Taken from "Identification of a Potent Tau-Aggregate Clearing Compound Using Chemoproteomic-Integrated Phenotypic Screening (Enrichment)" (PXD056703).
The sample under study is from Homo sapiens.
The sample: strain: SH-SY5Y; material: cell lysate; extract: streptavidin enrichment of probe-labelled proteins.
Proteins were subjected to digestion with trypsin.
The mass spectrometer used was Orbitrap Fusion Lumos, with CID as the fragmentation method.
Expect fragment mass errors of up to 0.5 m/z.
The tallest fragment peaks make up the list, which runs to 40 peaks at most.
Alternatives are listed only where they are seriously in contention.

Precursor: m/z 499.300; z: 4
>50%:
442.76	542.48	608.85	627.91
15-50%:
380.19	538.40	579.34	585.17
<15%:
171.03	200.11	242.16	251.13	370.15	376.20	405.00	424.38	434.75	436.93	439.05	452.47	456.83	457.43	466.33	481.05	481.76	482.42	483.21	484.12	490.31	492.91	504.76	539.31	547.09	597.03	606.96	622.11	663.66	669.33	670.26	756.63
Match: LGAQLADLHLDNK[TMT6plex]K[TMT6plex]
Conf.: 99%
PTMs: a TMT 6/10/11-plex tag on K13 and a TMT 6/10/11-plex tag on K14 | Bonds covered: 12 of 13 | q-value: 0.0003 | From protein: Ketosamine-3-kinase (FN3KRP, Q9HA64) | Residues: 103-116 | Observed mass: 1993.171 Da | Order taken from the database: N12-K13
Assigned peaks: y13^3 (627.91), y7^3 (442.76), y10^3 (542.48), y12^3 (608.85), y11^3 (585.17), y5^2 (538.40), y4^2 (481.76), y8^3 (481.05), b7 (669.33), y3^2 (424.38), y9^3 (504.76), b5 (483.21), b4 (370.15), b2 (171.03), y6^2 (606.96), y1 (376.20), b3 (242.16), b7 13C (670.26), y9^2 (756.63)